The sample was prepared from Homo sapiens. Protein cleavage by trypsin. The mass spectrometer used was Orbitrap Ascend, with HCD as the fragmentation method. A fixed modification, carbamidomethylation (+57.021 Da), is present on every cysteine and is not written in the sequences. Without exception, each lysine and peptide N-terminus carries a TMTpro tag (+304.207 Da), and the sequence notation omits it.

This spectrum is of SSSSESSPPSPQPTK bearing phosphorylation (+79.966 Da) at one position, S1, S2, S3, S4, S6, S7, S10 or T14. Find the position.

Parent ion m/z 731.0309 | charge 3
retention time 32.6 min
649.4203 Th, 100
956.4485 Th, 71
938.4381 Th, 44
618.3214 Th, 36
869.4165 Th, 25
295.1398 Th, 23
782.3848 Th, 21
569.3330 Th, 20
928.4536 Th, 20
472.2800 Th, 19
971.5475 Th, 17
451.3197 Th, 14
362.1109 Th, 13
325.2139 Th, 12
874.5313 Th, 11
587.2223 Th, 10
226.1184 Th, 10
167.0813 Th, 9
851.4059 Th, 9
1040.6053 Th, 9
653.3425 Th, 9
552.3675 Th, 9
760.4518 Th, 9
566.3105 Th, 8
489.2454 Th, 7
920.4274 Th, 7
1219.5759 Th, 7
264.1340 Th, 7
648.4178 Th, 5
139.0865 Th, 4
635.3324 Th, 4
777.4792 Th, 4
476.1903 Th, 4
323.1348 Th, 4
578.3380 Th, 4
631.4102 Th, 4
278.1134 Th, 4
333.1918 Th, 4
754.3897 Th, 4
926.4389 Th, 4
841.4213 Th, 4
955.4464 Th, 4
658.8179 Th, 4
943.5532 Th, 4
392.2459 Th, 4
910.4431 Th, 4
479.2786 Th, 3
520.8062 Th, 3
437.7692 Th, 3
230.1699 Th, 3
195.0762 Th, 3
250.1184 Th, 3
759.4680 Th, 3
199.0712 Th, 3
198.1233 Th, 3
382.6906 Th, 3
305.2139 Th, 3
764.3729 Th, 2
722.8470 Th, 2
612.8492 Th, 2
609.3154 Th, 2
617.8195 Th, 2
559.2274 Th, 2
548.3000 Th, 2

On the basis of y8²⁺ at 618.3214 and b7 at 956.4485, the site that fits is S10, not S7. For y8²⁺ at 618.3214, b6 at 869.4165 and b7 at 956.4485, S10 gives a match and placement on S6 gives none. y3²⁺ at 325.2139, y3 at 649.4203 and y5 at 874.5313 can be explained by S10 but not by T14. The modification lies on S10, hence SSSSESSPPS[Phospho]PQPTK.

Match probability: 0.99
Identified fragments: 198.1233 (internal-PQ-CO); 226.1184 (internal-PQ); 305.2139 (whole tag); 325.2139 (y3²⁺); 362.1109 (internal-PPS[Phospho]); 392.2459 (b1); 437.7692 (y5²⁺); 451.3197 (y1); 472.2800 (y6-H3PO4²⁺); 479.2786 (b2); 520.8062 (y7-H3PO4²⁺); 548.3000 (b3-H2O); 552.3675 (y2); 566.3105 (b3); 569.3330 (y8-H3PO4²⁺); 587.2223 (internal-PPS[Phospho]PQ); 609.3154 (y8-H2O²⁺); 612.8492 (y9-H3PO4²⁺); 618.3214 (y8²⁺); 631.4102 (y3-H2O); 635.3324 (b4-H2O); 649.4203 (y3); 653.3425 (b4); 754.3897 (a5); 759.4680 (y4-H2O); 760.4518 (y4-NH3); 764.3729 (b5-H2O); 777.4792 (y4); 782.3848 (b5); 841.4213 (a6); 851.4059 (b6-H2O); 869.4165 (b6); 874.5313 (y5); 928.4536 (a7); 938.4381 (b7-H2O); 943.5532 (y6-H3PO4); 956.4485 (b7); 1040.6053 (y7-H3PO4); 1219.5759 (b10-H3PO4)